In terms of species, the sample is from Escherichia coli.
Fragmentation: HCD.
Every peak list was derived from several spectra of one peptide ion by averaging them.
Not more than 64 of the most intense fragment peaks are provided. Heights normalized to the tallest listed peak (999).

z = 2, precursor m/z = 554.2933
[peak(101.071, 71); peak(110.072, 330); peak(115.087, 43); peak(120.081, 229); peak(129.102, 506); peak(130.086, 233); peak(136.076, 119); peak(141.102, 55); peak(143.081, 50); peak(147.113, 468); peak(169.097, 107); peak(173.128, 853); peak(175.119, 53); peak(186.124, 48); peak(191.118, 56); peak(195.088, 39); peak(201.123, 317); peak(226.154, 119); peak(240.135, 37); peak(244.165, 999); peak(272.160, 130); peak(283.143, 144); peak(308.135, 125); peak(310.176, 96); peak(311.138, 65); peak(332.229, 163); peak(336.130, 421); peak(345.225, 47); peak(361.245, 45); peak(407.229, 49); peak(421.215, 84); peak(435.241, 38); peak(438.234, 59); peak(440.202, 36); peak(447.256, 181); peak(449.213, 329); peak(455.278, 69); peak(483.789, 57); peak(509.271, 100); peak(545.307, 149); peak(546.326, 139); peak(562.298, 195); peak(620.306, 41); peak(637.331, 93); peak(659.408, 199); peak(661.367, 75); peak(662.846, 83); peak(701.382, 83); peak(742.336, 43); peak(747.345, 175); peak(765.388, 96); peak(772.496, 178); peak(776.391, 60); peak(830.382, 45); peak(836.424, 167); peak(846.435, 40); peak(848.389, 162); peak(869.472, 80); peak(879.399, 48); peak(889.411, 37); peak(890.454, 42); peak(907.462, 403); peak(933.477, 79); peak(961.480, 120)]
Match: SIAAQQAQYK
Est. probability: 99%
Also possible: none
PTMs: none
Calculated monoisotopic mass: 1106.5720 Da
Explained intensity: 51%
Order taken from the database: S1-I2
Labelled peaks: 244.165 a3, 173.128 a2, 129.102 y1-H2O, 147.113 y1, 907.462 y8, 201.123 b2, 130.086 y1-NH3, 836.424 y7, 272.160 b3, 961.480 b9, 136.076 imm. Y, 509.271 y4, 310.176 y2, 765.388 y6, 637.331 y5, 933.477 a9, 101.071 imm. Q, 438.234 y3, 143.081 internal-AA, 115.087 internal-AA-CO, 620.306 y5-NH3